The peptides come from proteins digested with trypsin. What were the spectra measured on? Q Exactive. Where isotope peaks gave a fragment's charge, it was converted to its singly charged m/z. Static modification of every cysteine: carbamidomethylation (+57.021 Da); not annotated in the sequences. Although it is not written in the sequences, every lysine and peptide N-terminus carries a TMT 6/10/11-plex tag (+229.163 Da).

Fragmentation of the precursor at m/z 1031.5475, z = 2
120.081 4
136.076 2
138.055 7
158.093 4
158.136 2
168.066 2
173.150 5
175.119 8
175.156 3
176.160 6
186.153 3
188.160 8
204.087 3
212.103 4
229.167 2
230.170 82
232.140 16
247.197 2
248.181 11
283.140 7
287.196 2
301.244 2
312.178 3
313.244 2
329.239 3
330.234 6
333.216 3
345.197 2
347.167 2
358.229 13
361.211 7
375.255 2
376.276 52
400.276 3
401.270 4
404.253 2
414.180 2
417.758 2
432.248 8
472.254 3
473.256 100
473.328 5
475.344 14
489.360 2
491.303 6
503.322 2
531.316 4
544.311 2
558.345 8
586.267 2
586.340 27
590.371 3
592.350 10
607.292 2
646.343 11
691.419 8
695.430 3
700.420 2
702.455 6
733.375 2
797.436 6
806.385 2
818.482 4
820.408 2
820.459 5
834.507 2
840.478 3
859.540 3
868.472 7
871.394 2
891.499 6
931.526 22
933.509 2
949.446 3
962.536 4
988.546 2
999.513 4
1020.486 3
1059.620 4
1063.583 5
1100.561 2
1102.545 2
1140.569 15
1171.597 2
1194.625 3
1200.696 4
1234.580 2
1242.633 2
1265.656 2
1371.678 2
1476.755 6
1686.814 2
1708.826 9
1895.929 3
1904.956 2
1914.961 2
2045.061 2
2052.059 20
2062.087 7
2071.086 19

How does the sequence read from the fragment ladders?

Precursor record: m/z 1031.5475 | charge 2+ | neutral mass 2061.080 Da.

Series: y; read from: C-terminus; start: water plus a proton (19.018):
y1 376.276: +357.258 = K(+229.16)
y2 491.303: +115.027 = D
y3 592.350: +101.047 = T
y4 691.419: +99.069 = V
y5 820.459: +129.040 = E
y6 891.499: +71.040 = A
y7 962.536: +71.037 = A
y8 1063.583: +101.047 = T
y9 1194.625: +131.042 = M
y10 1265.656: +71.031 = A
y12 1476.755: +211.099 = a gap consistent with N + P
From the last y ion up to MH+: 585.33 = a gap, not read here

b ladder, read from the N-terminal end, beginning with a proton (1.007):
b1 358.229: +357.222 = Q with the terminal +229.16
b2 473.256: +115.027 = D
b3 586.340: +113.084 = L/I
b5 797.436: +211.096 = a gap consistent with N + P
b6 868.472: +71.036 = A
b7 999.513: +131.041 = M
b8 1100.561: +101.048 = T
b9 1171.597: +71.036 = A
b10 1242.633: +71.036 = A
b11 1371.678: +129.045 = E
b 1686.814: +315.136 = a gap consistent with E + W
Last b ion to whole peptide (MH+, less water): 357.26 = K(+229.16)

These singly charged ions give only part of the sequence: QDL<211.096>AMTAAEVTDK. L is written for L/I.

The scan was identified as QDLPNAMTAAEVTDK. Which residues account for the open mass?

Gap 211.096 -> PN (211.096)
Calculated mass 2061.082 Da; observed 2061.080 Da.

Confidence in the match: very high
Annotated peaks: 212.103 internal PN, 230.170 tag ion, 283.140 internal PNA, 330.234 a1, 358.229 b1, 376.276 y1, 414.180 internal PNAM, 473.256 b2, 491.303 y2, 558.345 a3, 586.267 internal PNAMTA, 586.340 b3, 592.350 y3, 691.419 y4, 797.436 b5, 820.459 y5, 840.478 a6, 868.472 b6, 891.499 y6, 962.536 y7, 999.513 b7, 1063.583 y8, 1100.561 b8, 1171.597 b9, 1194.625 y9, 1242.633 b10, 1265.656 y10, 1371.678 b11, 1476.755 y12, 1686.814 b14, 2062.087 precursor